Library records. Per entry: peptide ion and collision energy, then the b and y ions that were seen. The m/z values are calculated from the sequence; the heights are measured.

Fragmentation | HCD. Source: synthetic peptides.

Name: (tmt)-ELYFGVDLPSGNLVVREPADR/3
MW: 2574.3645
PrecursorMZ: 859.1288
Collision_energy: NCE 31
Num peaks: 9
175.119 57 y1
359.213 14 b1
458.236 29 y4
635.360 14 b3
761.920 100 y14^2
1053.545 71 b7
1059.575 14 b17^2
1166.630 14 b8
1201.134 29 b20^2

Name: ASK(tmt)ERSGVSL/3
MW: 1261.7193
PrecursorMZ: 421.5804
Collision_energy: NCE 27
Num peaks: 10
132.102 25 y1
219.134 26 y2
401.243 3 b5^2
444.759 1 b6^2
473.269 14 b7^2
522.804 88 b8^2
552.832 15 y8^2
566.320 100 b9^2
596.348 4 y9^2
747.400 1 y7

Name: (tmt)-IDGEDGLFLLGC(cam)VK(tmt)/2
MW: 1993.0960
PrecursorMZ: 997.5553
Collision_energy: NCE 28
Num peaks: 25
343.254 30 b1
376.276 49 y1
458.281 83 b2
475.344 16 y2
515.303 5 b3
635.375 13 y3
644.345 17 b4
692.396 61 y4
759.372 100 b5
805.480 28 y5
816.394 9 b6
918.564 21 y6
929.478 24 b7
1065.633 23 y7
1076.546 22 b8
1178.717 3 y8
1189.630 18 b9
1235.738 55 y9
1302.714 25 b10
1350.765 7 y10
1359.736 4 b11
1519.766 5 b12
1536.829 22 y12
1618.835 6 b13
1651.856 7 y13

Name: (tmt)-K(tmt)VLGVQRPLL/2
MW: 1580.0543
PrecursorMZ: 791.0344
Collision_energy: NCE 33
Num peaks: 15
342.239 11 y3
478.339 2 b5^2
498.340 4 y4
542.368 8 b6^2
587.428 21 b1
620.419 100 b7^2
626.398 3 y5
686.497 10 b2
725.487 25 b9^2
799.581 12 b3
856.602 3 b4
895.572 11 y8
955.670 6 b5
994.641 16 y9
1083.729 6 b6

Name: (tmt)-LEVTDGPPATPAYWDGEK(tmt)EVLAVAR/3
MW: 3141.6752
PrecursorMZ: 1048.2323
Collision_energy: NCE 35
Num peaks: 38
175.119 24 y1
246.156 7 y2
343.254 29 b1
345.224 6 y3
416.262 11 y4
472.297 56 b2
529.346 9 y5
557.861 11 y8^2
571.365 38 b3
628.414 17 y6
650.893 63 y10^2
672.413 19 b4
708.406 6 y11^2
757.457 8 y7
787.440 100 b5
801.446 7 y12^2
844.461 80 b6
882.978 9 y13^2
941.514 12 b7
967.023 29 y15^2
1017.547 8 y16^2
1038.567 3 b8
1101.591 8 y18^2
1109.604 16 b9
1114.715 6 y8
1150.118 12 y19^2
1178.629 23 y20^2
1210.652 19 b10
1300.779 42 y10
1378.742 5 b12
1399.736 5 b22^2
1415.806 17 y11
1484.789 4 b24^2
1601.885 16 y12
1764.948 4 y13
1835.985 5 y14
1842.911 5 b15
1933.038 29 y15

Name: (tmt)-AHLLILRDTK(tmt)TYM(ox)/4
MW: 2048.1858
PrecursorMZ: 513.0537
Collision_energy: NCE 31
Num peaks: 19
166.053 18 y1
219.637 18 b2^2
276.179 28 b3^2
301.207 9 b1
329.117 6 y2
332.721 16 b4^2
389.263 3 b5^2
430.164 1 y3
438.266 100 b2
540.684 13 b10^3
551.350 28 b3
574.366 25 b11^3
580.303 3 y7^2
628.721 31 b12^3
636.845 29 y8^2
664.434 6 b4
693.387 70 y9^2
749.929 46 y10^2
806.471 3 y11^2

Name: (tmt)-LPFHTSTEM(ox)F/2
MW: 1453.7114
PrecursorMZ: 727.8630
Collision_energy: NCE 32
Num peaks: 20
166.086 8 y1
313.122 51 y2
343.254 68 b1
413.245 63 b5^2
440.307 7 b2
442.164 7 y3
456.761 26 b6^2
507.285 25 b7^2
543.212 5 y4
571.806 100 b8^2
587.375 84 b3
645.323 76 b9^2
724.434 95 b4
731.292 6 y6
825.482 44 b5
868.351 6 y7
912.514 26 b6
1013.562 16 b7
1112.472 18 y9
1142.604 31 b8

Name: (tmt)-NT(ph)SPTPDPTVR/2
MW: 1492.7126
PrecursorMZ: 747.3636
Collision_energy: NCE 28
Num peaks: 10
175.119 6 y1
344.213 3 b1
472.288 100 y4
525.227 13 b2
612.259 4 b3
684.367 3 y6
810.360 2 b5
882.468 7 y8
969.500 17 y9
1022.439 29 b7

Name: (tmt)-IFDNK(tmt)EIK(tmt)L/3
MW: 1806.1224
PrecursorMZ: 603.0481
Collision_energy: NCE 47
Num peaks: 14
343.254 100 b1
489.360 59 y2
538.829 10 b5^2
544.876 4 y5^2
601.897 15 y6^2
602.444 25 y3
603.350 22 b6^2
605.350 75 b3
659.411 3 y7^2
659.892 5 b7^2
719.393 15 b4
731.486 18 y4
732.945 6 y8^2
1205.693 3 b6